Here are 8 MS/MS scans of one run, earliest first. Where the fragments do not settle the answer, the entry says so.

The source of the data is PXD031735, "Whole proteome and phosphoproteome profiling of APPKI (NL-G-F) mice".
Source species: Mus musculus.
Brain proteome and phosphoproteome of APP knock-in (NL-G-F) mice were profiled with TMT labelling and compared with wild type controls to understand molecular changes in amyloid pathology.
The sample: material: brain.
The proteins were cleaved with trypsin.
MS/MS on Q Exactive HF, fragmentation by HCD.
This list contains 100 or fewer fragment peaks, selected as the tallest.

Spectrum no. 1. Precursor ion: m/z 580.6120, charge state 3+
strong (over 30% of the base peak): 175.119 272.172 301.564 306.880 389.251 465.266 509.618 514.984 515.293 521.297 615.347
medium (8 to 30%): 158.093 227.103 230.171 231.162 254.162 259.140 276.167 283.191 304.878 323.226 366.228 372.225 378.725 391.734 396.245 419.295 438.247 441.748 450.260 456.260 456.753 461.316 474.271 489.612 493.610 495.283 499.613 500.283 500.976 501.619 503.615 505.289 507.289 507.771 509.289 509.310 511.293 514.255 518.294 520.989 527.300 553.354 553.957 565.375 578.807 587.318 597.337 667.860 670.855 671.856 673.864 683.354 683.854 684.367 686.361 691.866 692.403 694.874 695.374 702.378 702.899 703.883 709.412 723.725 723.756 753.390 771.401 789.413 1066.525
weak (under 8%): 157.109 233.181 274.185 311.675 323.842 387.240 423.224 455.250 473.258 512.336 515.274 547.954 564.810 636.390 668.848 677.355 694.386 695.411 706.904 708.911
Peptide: (tmtpro)-RS(ph)SRSS(ph)PELTR (about even); (tmtpro)-RS(ph)SRS(ph)SPELTR (less likely); (tmtpro)-RSS(ph)RSS(ph)PELTR (less likely); (tmtpro)-RS(ph)S(ph)RSSPELTR (less likely)
The doubt is over which residue is modified.
Interpreted peaks under the best match: y1 (175.119), y2 (276.167), y3 (389.251), y4 (518.294), y5 (615.347), b1 (461.316), b1²⁺ (231.162), y1-H2O (157.109), y1-NH3 (158.093), y2-NH3 (259.140), y3-NH3 (372.225), y4-H2O (500.283), y5-H2O (597.337), y6-H3PO4 (684.367), y7-H3PO4 (771.401), y9-H3PO4²⁺ (507.771), b4-H3PO4²⁺ (387.240), b6-H3PO4²⁺ (514.255), precursor-H3PO4³⁺ (547.954)

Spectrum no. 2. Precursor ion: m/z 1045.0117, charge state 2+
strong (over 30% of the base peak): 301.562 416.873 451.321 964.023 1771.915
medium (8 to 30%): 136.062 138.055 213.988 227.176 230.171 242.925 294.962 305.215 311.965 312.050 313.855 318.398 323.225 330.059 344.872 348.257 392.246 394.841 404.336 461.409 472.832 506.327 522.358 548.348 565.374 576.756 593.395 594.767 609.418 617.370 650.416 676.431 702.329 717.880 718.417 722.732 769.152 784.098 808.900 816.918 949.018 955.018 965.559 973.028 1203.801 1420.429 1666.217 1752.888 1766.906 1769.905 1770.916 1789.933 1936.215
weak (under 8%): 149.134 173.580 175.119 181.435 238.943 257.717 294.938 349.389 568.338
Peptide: (tmtpro)-SRS(ph)ESETSTM(ox)AAK(tmtpro) (about even); (tmtpro)-SRSES(ph)ETSTM(ox)AAK(tmtpro) (less likely); (tmtpro)-SRSESET(ph)STM(ox)AAK(tmtpro) (less likely); (tmtpro)-SRSESETS(ph)TM(ox)AAK(tmtpro) (less likely)
The doubt is over which residue is modified.
Interpreted peaks under the best match: y1 (451.321), y2 (522.358), y3 (593.395), b1 (392.246), b2 (548.348), y4-CH4SO (676.431), y7-CH4SO (965.559), b3-H3PO4 (617.370), whole tag (305.215)

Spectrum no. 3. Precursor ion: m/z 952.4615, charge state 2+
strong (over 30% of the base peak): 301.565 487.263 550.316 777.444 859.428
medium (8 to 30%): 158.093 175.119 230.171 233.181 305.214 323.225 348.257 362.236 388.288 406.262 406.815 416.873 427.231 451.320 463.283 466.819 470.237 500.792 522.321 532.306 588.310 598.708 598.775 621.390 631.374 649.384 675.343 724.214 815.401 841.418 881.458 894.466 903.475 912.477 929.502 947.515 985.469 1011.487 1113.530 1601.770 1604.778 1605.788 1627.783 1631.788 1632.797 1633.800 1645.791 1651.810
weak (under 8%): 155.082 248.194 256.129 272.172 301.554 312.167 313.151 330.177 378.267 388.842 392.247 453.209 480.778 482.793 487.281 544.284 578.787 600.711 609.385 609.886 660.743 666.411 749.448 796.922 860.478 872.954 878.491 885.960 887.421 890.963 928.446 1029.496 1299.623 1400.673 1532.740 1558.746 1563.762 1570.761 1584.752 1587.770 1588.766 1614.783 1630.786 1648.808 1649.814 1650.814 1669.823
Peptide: (tmtpro)-TGSVQTS(ph)PSSTPGTGR (almost certain)
Mods: a TMTpro tag on the N-terminus and phosphorylation on S7
Order not fixed by the main ion series: P8-S9, P12-G15
Interpreted peaks: y1 (175.119), y5 (487.263), y6 (588.310), y7 (675.343), y9 (859.428), b1 (406.262), b2 (463.283), b3 (550.316), b4 (649.384), b5 (777.444), b6 (878.491), y1-NH3 (158.093), y5-NH3 (470.237), y9-H2O (841.418), y10-H3PO4 (928.446), y11-H3PO4 (1029.496), y15-H3PO4 (1400.673), b3-H2O (532.306), b4-H2O (631.374), b6-H2O (860.478), b7-H3PO4 (947.515), a1 (378.267), a3 (522.321), a4 (621.390), a5 (749.448), precursor-H3PO4²⁺ (903.475), internal PG (155.082), internal TPG (256.129), internal PGTG (313.151), whole tag (305.214)

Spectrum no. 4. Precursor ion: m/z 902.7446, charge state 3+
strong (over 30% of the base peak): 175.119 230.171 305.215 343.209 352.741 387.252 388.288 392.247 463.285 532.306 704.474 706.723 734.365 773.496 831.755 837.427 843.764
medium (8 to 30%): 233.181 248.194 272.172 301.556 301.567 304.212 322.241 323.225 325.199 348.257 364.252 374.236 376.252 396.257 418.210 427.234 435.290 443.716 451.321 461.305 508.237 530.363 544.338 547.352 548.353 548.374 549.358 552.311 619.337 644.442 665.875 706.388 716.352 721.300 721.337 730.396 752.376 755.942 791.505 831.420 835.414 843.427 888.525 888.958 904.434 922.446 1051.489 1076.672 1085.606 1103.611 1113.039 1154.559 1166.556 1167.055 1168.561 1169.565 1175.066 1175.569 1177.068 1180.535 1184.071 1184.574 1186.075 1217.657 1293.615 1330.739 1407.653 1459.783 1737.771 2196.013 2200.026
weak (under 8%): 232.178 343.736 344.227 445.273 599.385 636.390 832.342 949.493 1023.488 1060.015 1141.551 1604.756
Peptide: (tmtpro)-SAS(ph)SDTSEELNSQDS(ph)PK(tmtpro)R (more likely than not); (tmtpro)-SASS(ph)DTSEELNSQDS(ph)PK(tmtpro)R (less likely)
The doubt is over which residue is modified.
Interpreted peaks under the best match: y1 (175.119), y2²⁺ (304.212), y3 (704.474), y3²⁺ (352.741), b1 (392.247), b2 (463.285), b5 (832.342), y3-NH3²⁺ (344.227), y4-H3PO4 (773.496), y4-H3PO4²⁺ (387.252), y4-H2O²⁺ (427.234), y5-H3PO4 (888.525), y7-H3PO4 (1103.611), y7-NH3 (1184.574), y7-H3PO4²⁺ (552.311), y8-H3PO4 (1217.657), y9-H3PO4 (1330.739), y9-H3PO4²⁺ (665.875), y10-H3PO4 (1459.783), y10-H3PO4²⁺ (730.396), y13-H3PO4²⁺ (888.958), b2-H2O (445.273), b3-H3PO4 (532.306), b4-H3PO4 (619.337), b5-H3PO4 (734.365), b6-H3PO4 (835.414), b7-H3PO4 (922.446), b8-H3PO4 (1051.489), b9-H3PO4 (1180.535), b10-H3PO4 (1293.615), b11-H3PO4 (1407.653), b14-H3PO4 (1737.771), a1 (364.252), a2 (435.290), internal PK(tmtpro) (530.363), whole tag (305.215)

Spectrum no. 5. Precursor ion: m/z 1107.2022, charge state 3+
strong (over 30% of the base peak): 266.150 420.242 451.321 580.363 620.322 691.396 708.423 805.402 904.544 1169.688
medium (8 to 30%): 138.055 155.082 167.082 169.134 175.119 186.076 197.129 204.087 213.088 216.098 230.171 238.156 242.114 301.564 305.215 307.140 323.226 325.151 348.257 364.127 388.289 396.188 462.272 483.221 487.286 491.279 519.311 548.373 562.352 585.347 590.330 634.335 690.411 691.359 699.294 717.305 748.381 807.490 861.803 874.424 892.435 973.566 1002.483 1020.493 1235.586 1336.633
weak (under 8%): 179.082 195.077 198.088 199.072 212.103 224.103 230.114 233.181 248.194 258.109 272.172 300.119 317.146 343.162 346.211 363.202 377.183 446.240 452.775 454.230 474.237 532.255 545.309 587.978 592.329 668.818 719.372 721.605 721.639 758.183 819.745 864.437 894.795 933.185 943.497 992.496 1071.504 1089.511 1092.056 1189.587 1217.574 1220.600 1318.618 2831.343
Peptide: (tmtpro)-DAEAGGSQSQTPGSTASSEPVS(ph)PVQEK(tmtpro) (almost certain)
Mods: a TMTpro tag on the N-terminus, phosphorylation on S22 and a TMTpro tag on K27
Order not fixed by the main ion series: S9-Q10, P12-E19, P20-S22
Interpreted peaks: y1 (451.321), y2 (580.363), y3 (708.423), y4 (807.490), y5 (904.544), y5²⁺ (452.775), y8²⁺ (634.335), b1 (420.242), b2 (491.279), b3 (620.322), b4 (691.359), b5 (748.381), b6 (805.402), b7 (892.435), b8 (1020.493), b10 (1235.586), b11 (1336.633), y2-H2O (562.352), y3-H2O (690.411), y3-NH3 (691.396), y6-H3PO4 (973.566), y6-H3PO4²⁺ (487.286), y8-H3PO4 (1169.688), y8-H3PO4²⁺ (585.347), y16-H3PO4²⁺ (943.497), b7-H2O (874.424), b8-H2O (1002.483), b9-H2O (1089.511), b10-H2O (1217.574), b11-H2O (1318.618), a3 (592.329), a7 (864.437), a8 (992.496), internal PG (155.082), internal PV-CO (169.134), internal PV (197.129), internal SQ-H2O (198.088), internal QT-H2O (212.103), internal SQ (216.098), internal PGS-H2O (224.103), internal QT (230.114), internal PGS (242.114), internal QE (258.109), internal SQT (317.146), internal TPGS (343.162), internal PVS(ph) (364.127), internal PVQE (454.230), whole tag (305.215)

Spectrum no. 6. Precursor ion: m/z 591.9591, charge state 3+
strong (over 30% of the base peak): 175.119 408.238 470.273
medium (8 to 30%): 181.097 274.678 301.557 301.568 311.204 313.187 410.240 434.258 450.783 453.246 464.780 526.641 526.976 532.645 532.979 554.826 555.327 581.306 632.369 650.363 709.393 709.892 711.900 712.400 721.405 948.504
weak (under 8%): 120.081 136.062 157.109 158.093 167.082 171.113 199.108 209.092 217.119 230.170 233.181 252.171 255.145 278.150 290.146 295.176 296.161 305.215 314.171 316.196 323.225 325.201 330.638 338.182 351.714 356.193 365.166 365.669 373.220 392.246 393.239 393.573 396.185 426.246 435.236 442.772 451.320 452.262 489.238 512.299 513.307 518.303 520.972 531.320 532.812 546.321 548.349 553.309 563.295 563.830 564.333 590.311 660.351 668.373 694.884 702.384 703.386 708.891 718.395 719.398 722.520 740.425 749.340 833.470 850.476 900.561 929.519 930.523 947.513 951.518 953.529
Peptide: (tmtpro)-SRT(ph)PSLPT(ph)PPTR (about even); (tmtpro)-SRTPS(ph)LPT(ph)PPTR (about even)
The doubt is over which residue is modified.
Interpreted peaks under the best match: y1 (175.119), y3 (373.220), y4 (470.273), b1 (392.246), b2 (548.349), b2²⁺ (274.678), y1-H2O (157.109), y1-NH3 (158.093), y3-NH3 (356.193), y4-H2O (452.262), y4-NH3 (453.246), y5-H3PO4 (553.309), y6-H3PO4 (650.363), y6-H2O²⁺ (365.669), y8-H3PO4 (850.476), b2-NH3 (531.320), b3-H3PO4²⁺ (316.196), b5-H3PO4²⁺ (408.238), b6-H3PO4²⁺ (464.780), b7-H3PO4²⁺ (513.307), internal PPT-H2O (278.150), internal PPT (296.161), whole tag (305.215)

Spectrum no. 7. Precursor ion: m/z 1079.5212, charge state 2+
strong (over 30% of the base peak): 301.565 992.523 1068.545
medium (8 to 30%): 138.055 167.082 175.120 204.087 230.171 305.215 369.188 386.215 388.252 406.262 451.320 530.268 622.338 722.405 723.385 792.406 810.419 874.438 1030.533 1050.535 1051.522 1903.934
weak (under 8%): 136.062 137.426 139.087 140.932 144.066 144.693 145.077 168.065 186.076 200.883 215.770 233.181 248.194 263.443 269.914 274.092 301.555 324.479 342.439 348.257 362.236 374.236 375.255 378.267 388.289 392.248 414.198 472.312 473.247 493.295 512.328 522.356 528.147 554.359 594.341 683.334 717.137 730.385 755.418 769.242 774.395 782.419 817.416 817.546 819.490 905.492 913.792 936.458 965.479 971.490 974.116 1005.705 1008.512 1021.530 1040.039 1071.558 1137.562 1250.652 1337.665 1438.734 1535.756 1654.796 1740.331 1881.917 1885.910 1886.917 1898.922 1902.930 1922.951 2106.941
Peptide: (tmtpro)-TSETSIS(ph)PPGSSIGSPNR (almost certain)
Mods: a TMTpro tag on the N-terminus and phosphorylation on S7
Order not fixed by the main ion series: I6-S7, S12-I13, P16-N17
Interpreted peaks: y1 (175.120), y3 (386.215), y4 (473.247), y5 (530.268), y7 (730.385), y8 (817.416), y9 (874.438), y10 (971.490), y11 (1068.545), b1 (406.262), b2 (493.295), b3 (622.338), b4 (723.385), b5 (810.419), y3-NH3 (369.188), y11-H2O (1050.535), y11-NH3 (1051.522), y12-H3PO4 (1137.562), y13-H3PO4 (1250.652), y15-H3PO4 (1438.734), y17-H3PO4 (1654.796), b5-H2O (792.406), b6-H2O (905.492), b7-H3PO4 (992.523), a1 (378.267), a3 (594.341), a5 (782.419), precursor-H3PO4²⁺ (1030.533), whole tag (305.215)

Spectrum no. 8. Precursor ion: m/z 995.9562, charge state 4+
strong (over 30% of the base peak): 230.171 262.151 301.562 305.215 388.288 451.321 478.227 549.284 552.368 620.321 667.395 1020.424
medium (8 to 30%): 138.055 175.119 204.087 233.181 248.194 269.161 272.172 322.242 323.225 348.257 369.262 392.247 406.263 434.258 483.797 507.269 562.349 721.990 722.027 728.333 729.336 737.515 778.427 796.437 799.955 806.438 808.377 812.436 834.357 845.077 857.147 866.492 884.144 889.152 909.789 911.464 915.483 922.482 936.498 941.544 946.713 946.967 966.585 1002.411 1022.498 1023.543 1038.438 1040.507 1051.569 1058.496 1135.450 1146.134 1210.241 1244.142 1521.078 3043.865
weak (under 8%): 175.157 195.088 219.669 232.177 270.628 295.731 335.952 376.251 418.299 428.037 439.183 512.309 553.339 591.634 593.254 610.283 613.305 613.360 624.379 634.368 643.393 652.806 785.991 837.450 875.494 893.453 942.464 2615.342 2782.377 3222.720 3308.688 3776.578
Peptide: (tmtpro)-EDAPPEDK(tmtpro)ESES(ph)EAK(tmtpro)LDGETAS(ph)DSESR (less likely); (tmtpro)-EDAPPEDK(tmtpro)ES(ph)ESEAK(tmtpro)LDGETAS(ph)DSESR (less likely); (tmtpro)-EDAPPEDK(tmtpro)ESES(ph)EAK(tmtpro)LDGET(ph)ASDSESR (less likely); (tmtpro)-EDAPPEDK(tmtpro)ES(ph)ESEAK(tmtpro)LDGET(ph)ASDSESR (less likely)
The doubt is over which residue is modified.
Interpreted peaks under the best match: y1 (175.119), y2 (262.151), y4 (478.227), y5 (593.254), b1 (434.258), b2 (549.284), b3 (620.321), b7 (1058.496), y8-H3PO4 (834.357), y10-H3PO4 (1020.424), y11-H3PO4 (1135.450), a1 (406.263), internal PPED (439.183), internal K(tmtpro)ESE (778.427), whole tag (305.215)